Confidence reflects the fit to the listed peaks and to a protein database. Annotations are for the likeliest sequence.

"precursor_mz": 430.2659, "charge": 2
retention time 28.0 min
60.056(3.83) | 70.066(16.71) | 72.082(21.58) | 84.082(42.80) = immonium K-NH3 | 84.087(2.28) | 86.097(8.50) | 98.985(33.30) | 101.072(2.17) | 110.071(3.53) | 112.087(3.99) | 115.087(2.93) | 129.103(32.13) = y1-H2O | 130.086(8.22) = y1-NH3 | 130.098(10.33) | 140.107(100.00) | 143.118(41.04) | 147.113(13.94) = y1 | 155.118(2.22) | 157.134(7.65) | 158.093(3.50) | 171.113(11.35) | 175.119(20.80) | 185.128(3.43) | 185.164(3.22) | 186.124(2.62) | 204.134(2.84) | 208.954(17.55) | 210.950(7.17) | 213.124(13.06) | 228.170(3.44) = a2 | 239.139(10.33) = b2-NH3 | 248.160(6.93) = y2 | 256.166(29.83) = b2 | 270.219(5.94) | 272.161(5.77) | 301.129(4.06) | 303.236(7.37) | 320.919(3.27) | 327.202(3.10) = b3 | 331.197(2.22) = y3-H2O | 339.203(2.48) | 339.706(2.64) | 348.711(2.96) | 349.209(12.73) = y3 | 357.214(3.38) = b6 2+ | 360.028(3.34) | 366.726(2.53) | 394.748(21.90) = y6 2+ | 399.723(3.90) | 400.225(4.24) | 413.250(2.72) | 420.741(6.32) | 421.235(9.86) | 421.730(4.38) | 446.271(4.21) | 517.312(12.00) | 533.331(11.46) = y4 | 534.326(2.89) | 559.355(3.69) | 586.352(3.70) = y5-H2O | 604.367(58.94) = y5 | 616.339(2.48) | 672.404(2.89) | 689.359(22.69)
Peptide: AK[+56.0262]AK[+56.0262]TTK
Assignment confidence: 90%
Mods: propionylation on K2 and propionylation on K4 | Calculated mass: 858.5175 Da | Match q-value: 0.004 | Taxon: Homo sapiens | Residues whose order the peaks leave open: none

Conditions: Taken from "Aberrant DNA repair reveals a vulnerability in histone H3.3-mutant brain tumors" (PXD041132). Species: Homo sapiens. Conditions of this sample: strain: U2OS; material: cells (histone gel bands from total extract). The peptides come from proteins digested with trypsin. The fragmentation method was HCD, and the measurements were made on Q Exactive HF.